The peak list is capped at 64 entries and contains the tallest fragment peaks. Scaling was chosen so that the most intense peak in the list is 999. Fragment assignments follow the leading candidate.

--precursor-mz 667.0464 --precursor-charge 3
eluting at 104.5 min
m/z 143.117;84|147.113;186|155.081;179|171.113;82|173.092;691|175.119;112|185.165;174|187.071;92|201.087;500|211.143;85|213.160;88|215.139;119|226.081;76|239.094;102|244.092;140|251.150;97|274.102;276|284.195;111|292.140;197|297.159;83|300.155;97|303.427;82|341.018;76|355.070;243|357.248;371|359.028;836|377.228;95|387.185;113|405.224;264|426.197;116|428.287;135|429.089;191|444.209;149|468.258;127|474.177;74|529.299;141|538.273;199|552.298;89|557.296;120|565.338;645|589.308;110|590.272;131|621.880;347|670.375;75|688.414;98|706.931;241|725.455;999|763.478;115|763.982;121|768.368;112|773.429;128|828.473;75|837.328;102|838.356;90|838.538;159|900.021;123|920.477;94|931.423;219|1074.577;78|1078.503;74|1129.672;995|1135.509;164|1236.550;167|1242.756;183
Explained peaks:
143.117 → int. LG-28
147.113 → y1
155.081 → int. PG
171.113 → int. LG
173.092 → a2
187.071 → int. GE
201.087 → b2
211.143 → int. LP
251.150 → int. HI
274.102 → int. ESG
284.195 → int. LGI
292.140 → int. PGH
300.155 → int. GEL
357.248 → y3
387.185 → int. SGEL
405.224 → int. LPGH
428.287 → y4
565.338 → y11(2+)
621.880 → y12(2+)
706.931 → y14(2+)
725.455 → y7
763.478 → y15(2+)
763.982 → y15(2+) 13C
838.538 → y8
900.021 → y18(2+)
1129.672 → y11
1242.756 → y12
Proposed sequence: AESGELGILPGHIPTVAPLK, probability 99%
Chemical formula: C91H151N23O27 | Calculated monoisotopic mass: 1998.1150 Da | Matched intensity: 59% | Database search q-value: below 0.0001 | Residues whose order the peaks leave open: A1-E2, S3-E5, G7-I8, P10-H12, P14-V16, P18-L19

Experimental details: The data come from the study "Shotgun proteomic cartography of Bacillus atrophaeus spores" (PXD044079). Species of origin: Bacillus atrophaeus ATCC 9372. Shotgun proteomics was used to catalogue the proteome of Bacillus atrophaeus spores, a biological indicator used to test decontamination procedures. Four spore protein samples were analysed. Sample conditions: strain: ATCC 9372; material: spores; extract: SDS-PAGE single band, trypsin digest. Digestion protease: trypsin. These spectra were measured on Q Exactive HF.